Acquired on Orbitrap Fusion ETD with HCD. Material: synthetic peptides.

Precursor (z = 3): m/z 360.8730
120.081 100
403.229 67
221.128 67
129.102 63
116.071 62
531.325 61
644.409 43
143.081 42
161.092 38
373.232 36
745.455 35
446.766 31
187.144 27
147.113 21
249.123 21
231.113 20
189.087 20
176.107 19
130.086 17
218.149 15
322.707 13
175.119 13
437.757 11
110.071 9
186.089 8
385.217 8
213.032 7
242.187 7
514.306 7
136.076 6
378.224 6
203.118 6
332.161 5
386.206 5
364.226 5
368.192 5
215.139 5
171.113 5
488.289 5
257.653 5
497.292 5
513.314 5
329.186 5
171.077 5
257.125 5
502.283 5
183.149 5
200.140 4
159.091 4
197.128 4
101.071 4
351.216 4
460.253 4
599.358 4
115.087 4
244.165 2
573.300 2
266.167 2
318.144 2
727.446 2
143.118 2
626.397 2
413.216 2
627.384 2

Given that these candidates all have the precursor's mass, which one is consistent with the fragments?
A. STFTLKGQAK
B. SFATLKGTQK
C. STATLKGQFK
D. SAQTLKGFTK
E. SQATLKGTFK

Answer: A
Matches among the b and y ions: 12 for A, 2 for B, 4 for C, 2 for D and 2 for E.

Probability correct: 99%
Interpreted peaks: imm(F) (120.081); y4+ (403.229); int TF-CO (221.128); y1-H2O+ (129.102); y5+ (531.325); y6+ (644.409); a2+ (161.092); y7++ (373.232); y7+ (745.455); y8++ (446.766); int TL-CO (187.144); y1+ (147.113); int TF (249.123); int TF-H2O (231.113); b2+ (189.087); y1-NH3+ (130.086); y2+ (218.149); y6++ (322.707); y8-H2O++ (437.757); int GQ (186.089); y4-H2O+ (385.217); int LK (242.187); y4-NH3+ (386.206); y7-H2O++ (364.226); int TL (215.139); y9-H2O++ (488.289); y5-NH3++ (257.653); y9++ (497.292); b2-H2O+ (171.077); int GQA (257.125); y2-H2O+ (200.140); int TL-H2O (197.128); imm(Q) (101.071); y5++ (266.167); b3-H2O+ (318.144); y7-H2O+ (727.446); y6-NH3+ (627.384)